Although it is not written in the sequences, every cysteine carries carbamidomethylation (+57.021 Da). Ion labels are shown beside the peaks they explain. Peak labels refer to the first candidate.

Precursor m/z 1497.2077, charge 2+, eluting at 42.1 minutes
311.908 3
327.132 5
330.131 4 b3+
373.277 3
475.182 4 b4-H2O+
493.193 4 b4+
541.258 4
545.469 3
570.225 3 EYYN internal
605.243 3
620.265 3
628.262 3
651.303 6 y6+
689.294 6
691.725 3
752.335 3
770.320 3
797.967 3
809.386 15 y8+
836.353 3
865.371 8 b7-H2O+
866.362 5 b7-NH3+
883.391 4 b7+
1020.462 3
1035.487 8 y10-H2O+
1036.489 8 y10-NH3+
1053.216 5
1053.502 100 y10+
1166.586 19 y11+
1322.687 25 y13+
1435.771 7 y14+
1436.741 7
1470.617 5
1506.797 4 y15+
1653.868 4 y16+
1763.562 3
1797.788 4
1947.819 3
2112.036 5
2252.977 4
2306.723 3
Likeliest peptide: EAEYYNINDNNFAIGVIPFGTGNDFAK 90%
PTMs: none; Theoretical neutral mass: 2992.3879 Da; Precursor error: +4.3 ppm

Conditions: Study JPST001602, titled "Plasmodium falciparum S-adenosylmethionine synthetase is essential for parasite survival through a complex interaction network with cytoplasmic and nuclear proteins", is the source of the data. Conditions of this sample: organism: Plasmodium falciparum; strain: NF54; extract: streptavidin pull-down of biotinylated proteins; method: nanoLC-MS/MS Orbitrap Exploris 480 DDA positive mode. Digested with trypsin. Ion dissociation was performed by HCD.